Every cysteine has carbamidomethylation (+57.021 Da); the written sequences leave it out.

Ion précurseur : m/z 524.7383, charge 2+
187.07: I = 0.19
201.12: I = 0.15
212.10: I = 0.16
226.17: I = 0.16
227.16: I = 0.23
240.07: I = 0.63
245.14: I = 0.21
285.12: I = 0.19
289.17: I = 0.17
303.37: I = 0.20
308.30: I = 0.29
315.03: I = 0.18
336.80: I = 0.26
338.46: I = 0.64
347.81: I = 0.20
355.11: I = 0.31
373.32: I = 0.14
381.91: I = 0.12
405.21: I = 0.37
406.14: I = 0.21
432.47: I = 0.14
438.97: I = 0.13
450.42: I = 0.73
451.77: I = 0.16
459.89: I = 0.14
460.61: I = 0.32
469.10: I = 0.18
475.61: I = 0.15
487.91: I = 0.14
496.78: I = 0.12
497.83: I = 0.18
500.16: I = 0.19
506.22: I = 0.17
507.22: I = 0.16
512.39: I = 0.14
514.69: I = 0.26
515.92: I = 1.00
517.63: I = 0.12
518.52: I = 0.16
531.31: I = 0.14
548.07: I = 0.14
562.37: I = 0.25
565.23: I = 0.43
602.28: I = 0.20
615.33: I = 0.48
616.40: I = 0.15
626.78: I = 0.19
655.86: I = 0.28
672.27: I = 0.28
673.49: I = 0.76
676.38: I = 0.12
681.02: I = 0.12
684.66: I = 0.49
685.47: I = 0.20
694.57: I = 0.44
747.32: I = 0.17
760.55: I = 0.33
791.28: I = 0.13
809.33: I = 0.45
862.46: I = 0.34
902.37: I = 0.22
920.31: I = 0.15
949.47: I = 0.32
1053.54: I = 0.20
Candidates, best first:
* (-17.03)-QQDEDFRK - 99%
Mods: cyclisation to pyroglutamate on the N-terminus | Calculated mass: 1047.4621 Da | Protein match: Hyaluronan mediated motility receptor (Hmmr, Q00547) | Protein positions: 630-637 | Taxon: Mus musculus | Neutral mass: 1047.462 Da | Order not fixed by the main ion series: Q1-Q2, F6-R7
What each peak is:
187.07: I = 0.19 ?
201.12: I = 0.15 ?
212.10: I = 0.16 a2
226.17: I = 0.16 ?
227.16: I = 0.23 ?
240.07: I = 0.63 b2
245.14: I = 0.21 ?
285.12: I = 0.19 y2-H2O
289.17: I = 0.17 ?
303.37: I = 0.20 ?
308.30: I = 0.29 ?
315.03: I = 0.18 ?
336.80: I = 0.26 ?
338.46: I = 0.64 ?
347.81: I = 0.20 y5 2+
355.11: I = 0.31 b3
373.32: I = 0.14 ?
381.91: I = 0.12 ?
405.21: I = 0.37 y6 2+
406.14: I = 0.21 ?
432.47: I = 0.14 ?
438.97: I = 0.13 ?
450.42: I = 0.73 y3
451.77: I = 0.16 ?
459.89: I = 0.14 ?
460.61: I = 0.32 ?
469.10: I = 0.18 ?
475.61: I = 0.15 ?
487.91: I = 0.14 ?
496.78: I = 0.12 ?
497.83: I = 0.18 ?
500.16: I = 0.19 ?
506.22: I = 0.17 ?
507.22: I = 0.16 ?
512.39: I = 0.14 ?
514.69: I = 0.26 ?
515.92: I = 1.00 parent-H2O 2+
517.63: I = 0.12 ?
518.52: I = 0.16 ?
531.31: I = 0.14 ?
548.07: I = 0.14 ?
562.37: I = 0.25 ?
565.23: I = 0.43 y4
602.28: I = 0.20 ?
615.33: I = 0.48 ?
616.40: I = 0.15 ?
626.78: I = 0.19 ?
655.86: I = 0.28 ?
672.27: I = 0.28 ?
673.49: I = 0.76 ?
676.38: I = 0.12 ?
681.02: I = 0.12 ?
684.66: I = 0.49 ?
685.47: I = 0.20 ?
694.57: I = 0.44 ?
747.32: I = 0.17 ?
760.55: I = 0.33 ?
791.28: I = 0.13 ?
809.33: I = 0.45 y6
862.46: I = 0.34 ?
902.37: I = 0.22 b7
920.31: I = 0.15 ?
949.47: I = 0.32 ?
1053.54: I = 0.20 ?

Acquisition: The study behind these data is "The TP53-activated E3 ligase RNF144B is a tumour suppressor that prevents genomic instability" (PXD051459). Derived from Mus musculus. Recorded for this sample: material: oncogene-expressing (E1A, HRas G12V) mouse embryonic fibroblasts; genotype: control shRNA (Renilla); medium: DMEM with 10% FBS. Proteolysis was carried out with trypsin. The spectra come from Orbitrap Eclipse, and fragmentation was by HCD. Fragments were measured at unit resolution, so match them within 0.5 m/z.